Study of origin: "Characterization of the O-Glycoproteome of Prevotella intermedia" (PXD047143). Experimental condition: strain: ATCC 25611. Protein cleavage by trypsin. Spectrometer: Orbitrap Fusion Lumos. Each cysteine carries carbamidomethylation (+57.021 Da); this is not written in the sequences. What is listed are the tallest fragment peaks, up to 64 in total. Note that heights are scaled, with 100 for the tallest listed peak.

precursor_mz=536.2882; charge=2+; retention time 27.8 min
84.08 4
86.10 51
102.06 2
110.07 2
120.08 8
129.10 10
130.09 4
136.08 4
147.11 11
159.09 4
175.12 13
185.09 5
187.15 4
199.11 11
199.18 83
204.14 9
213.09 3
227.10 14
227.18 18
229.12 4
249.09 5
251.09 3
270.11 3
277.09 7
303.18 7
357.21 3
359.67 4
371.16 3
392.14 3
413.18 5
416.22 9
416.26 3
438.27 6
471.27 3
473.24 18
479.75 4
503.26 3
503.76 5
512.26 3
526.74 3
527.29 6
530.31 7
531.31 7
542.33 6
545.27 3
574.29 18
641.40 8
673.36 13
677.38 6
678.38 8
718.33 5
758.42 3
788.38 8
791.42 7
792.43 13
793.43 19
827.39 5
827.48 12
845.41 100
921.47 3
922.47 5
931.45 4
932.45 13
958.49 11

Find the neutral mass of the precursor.
Neutral mass = 2 × (m/z − 1.00728) = 1070.562 Da.

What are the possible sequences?
LIGDVTGPDGK
Confidence: 99%
Alternative assignments: nothing close

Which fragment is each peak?
845.41 y9 | 199.18 a2 | 86.10 L/I immonium | 227.18 b2 | 574.29 y6 | 473.24 y5 | 673.36 y7 | 958.49 y10 | 147.11 y1 | 129.10 y1-H2O | 416.22 y4 | 204.14 y2 | 788.38 y8 | 827.39 y9-H2O | 185.09 internal PD-CO | 84.08 K-NH3 immonium | 130.09 y1-NH3 | 479.75 y10++ | 213.09 internal PD | 371.16 internal TGPD | 270.11 internal GPD

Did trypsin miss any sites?
Missed cleavages: none.

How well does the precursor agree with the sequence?
theoretical_mz=536.2877; error=+1.0 ppm.